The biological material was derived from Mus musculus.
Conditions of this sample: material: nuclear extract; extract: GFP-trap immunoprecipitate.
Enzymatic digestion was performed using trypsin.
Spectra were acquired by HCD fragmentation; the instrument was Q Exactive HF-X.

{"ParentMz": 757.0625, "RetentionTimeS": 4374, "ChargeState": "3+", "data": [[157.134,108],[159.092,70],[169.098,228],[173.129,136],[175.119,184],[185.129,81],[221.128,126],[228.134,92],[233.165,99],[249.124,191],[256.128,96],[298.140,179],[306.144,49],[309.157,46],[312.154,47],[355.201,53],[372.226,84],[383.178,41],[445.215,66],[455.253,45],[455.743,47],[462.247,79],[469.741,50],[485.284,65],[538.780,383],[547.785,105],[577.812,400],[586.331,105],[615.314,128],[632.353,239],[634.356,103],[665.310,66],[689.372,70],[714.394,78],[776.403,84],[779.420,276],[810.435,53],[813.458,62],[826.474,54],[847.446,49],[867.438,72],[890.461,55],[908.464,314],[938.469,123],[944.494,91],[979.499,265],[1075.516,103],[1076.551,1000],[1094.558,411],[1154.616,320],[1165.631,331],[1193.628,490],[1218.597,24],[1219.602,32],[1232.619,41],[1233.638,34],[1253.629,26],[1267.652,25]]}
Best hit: AGGPGLERAEVGVPAEFGIWTR
Confidence: good
Modified residues: none
Chemical formula: C102H157N29O30
Monoisotopic mass: 2268.1651 Da
Matched intensity: 59%
Backbone bonds with an ion: 9 of 21
Source protein: Filamin-A (Flna, Q8BTM8)
Residues: 2243-2264
Protein's organism: Mus musculus
Neutral mass: 2268.166 Da
Order not shown by the fragments: A1-E10, V11-G12, G18-I19, W20-T21
Fragment ions:
ion	m/z
immonium W	159.092
int(PA)	169.098
y_1+	175.119
int(PAE)	298.140
y_3+	462.247
b_10++	469.741
y_9++	538.780
b_12++	547.785
int(PAEFGI)	615.314
y_5+	632.353
y_6+	779.420
y_7+	908.464
b_10+	938.469
y_8+	979.499
y_9+	1076.551
b_12+	1094.558
a_13+	1165.631
b_13+	1193.628